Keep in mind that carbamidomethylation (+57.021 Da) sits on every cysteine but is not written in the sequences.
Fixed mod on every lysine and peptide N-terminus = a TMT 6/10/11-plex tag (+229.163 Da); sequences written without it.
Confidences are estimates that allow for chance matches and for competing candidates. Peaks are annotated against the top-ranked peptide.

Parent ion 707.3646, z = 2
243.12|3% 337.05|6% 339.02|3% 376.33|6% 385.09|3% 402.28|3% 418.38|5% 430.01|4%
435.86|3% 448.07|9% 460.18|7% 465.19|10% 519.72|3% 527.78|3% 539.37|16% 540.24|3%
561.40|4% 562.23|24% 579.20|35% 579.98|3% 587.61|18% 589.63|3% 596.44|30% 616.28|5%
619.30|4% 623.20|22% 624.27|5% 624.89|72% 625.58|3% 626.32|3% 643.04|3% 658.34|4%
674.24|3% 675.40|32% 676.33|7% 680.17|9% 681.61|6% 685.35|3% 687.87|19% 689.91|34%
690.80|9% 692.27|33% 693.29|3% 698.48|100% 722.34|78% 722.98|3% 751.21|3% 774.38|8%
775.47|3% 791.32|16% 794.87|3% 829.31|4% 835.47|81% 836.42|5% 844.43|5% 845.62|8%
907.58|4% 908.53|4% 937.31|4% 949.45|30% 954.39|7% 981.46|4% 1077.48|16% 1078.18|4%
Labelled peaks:
337.05 y3
465.19 y4
579.20 y5
692.27 y6
791.32 y7
954.39 y8
460.18 b2
623.20 b3
722.34 b4
835.47 b5
949.45 b6
1077.48 b7
448.07 y4-NH3
562.23 y5-NH3
674.24 y6-H2O
774.38 y7-NH3
937.31 y8-NH3
698.48 parent-H2O²⁺
624.27 b3 isotope
693.29 y6 isotope
775.47 y7-NH3 isotope
836.42 b5 isotope
Candidates:
- TEYVLNQNGF, 0.99
Molecular formula: C61[13C]4H97N14[15N]O20; Precursor mass error: +0.5 ppm; Bonds covered: 6 of 9; Protein: Protein 4.2 (Epb42, P49222); Protein positions: 156-165; Protein's organism: Mus musculus; Precursor neutral mass: 1412.715 Da

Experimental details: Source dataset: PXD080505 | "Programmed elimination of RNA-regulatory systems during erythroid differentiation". Species listed for the study: Homo sapiens and Mus musculus. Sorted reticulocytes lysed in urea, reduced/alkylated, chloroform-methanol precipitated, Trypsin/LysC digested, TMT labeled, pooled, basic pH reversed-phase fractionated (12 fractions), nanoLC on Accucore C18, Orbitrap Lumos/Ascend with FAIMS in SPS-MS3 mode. Sample conditions: material: sorted blood reticulocytes; method: TMT multiplexed, SPS-MS3 with FAIMS; fraction: BPRP fraction 03. Proteolysis: trypsin. Fragmentation was done with CID. MS2 resolution: low (0.5 m/z tolerance).